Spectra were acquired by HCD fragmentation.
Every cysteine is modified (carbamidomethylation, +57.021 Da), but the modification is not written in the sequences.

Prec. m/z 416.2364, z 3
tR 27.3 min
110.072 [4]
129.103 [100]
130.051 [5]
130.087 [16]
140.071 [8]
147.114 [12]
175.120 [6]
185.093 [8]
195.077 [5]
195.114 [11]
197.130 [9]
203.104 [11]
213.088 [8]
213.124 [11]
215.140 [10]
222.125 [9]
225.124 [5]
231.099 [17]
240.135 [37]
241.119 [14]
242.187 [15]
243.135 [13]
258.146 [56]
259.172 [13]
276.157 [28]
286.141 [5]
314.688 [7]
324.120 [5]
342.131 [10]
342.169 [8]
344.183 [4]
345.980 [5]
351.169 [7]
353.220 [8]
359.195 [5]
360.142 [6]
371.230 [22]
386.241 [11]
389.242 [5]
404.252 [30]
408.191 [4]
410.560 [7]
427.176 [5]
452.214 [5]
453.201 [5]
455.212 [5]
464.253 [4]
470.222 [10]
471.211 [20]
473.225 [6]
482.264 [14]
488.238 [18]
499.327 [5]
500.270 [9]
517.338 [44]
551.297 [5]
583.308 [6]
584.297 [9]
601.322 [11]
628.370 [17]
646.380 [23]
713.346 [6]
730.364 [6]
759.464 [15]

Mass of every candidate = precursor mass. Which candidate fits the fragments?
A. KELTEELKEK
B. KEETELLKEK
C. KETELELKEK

The answer is C, KETELELKEK. Count of matched b and y ions: 10 for A, 9 for B and 12 for C.

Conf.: very strong
Marked peaks:
147.114 y1
276.157 y2
404.252 y3
517.338 y4
259.172 y4(2+)
646.380 y5
759.464 y6
258.146 b2
359.195 b3
488.238 b4
601.322 b5
730.364 b6
129.103 y1-H2O
130.087 y1-NH3
386.241 y3-H2O
499.327 y4-H2O
628.370 y5-H2O
314.688 y5-H2O(2+)
371.230 y6-H2O(2+)
240.135 b2-H2O
241.119 b2-NH3
342.169 b3-NH3
470.222 b4-H2O
471.211 b4-NH3
583.308 b5-H2O
584.297 b5-NH3
410.560 precursor-NH3(3+)
203.104 internal-ET-CO
213.088 internal-ET-H2O
215.140 internal-EL-CO
225.124 internal-EL-H2O
231.099 internal-ET
242.187 internal-LK
243.135 internal-EL
342.131 internal-ETE-H2O
344.183 internal-TEL
360.142 internal-ETE
473.225 internal-ETEL
500.270 internal-ELKE